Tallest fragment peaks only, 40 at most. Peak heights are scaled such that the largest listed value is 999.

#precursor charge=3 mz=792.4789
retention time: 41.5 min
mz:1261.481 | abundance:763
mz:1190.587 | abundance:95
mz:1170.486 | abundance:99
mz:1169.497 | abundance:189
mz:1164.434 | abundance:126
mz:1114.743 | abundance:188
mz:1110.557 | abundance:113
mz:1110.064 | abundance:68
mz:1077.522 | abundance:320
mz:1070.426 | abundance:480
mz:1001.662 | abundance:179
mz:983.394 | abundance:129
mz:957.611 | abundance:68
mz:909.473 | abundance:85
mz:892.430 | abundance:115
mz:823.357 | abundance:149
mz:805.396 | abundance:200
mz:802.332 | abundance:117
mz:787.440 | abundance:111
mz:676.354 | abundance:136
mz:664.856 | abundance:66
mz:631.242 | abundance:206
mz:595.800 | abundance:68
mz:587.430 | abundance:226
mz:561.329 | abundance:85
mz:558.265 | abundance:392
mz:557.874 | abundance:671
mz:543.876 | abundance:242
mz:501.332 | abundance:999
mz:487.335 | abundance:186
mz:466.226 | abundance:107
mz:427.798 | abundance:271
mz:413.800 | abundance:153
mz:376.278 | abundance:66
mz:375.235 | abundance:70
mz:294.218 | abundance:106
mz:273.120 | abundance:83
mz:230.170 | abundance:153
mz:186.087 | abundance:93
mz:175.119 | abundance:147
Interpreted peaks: y1 +K[TMT6plex] at 376.28, y6 at 957.61, b6 at 787.44, cleaved tag at 230.17
Rank 1: [TMT6plex]-TAGQTVVAQPVHVQQLLK[TMT6plex] (confidence 0.60)
Apparently also in the isolation window: [TMT6plex]-K[TMT6plex]PGIFIPSC[Carbamidomethyl]DEDGYYR [z=3] - y1 at 175.12, y4 at 558.27, y6 at 802.33, b6 at 1114.74, y10 at 1261.48

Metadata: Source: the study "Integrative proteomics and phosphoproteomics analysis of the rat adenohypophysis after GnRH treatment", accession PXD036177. This one is from Rattus norvegicus. Experimental condition: material: adenohypophysis; multiplexed conditions: negative control and GnRH (gonadorelin) treated. Peptides were produced with trypsin as the protease. Mass spectrometer: Q Exactive HF. Fragmentation method: HCD.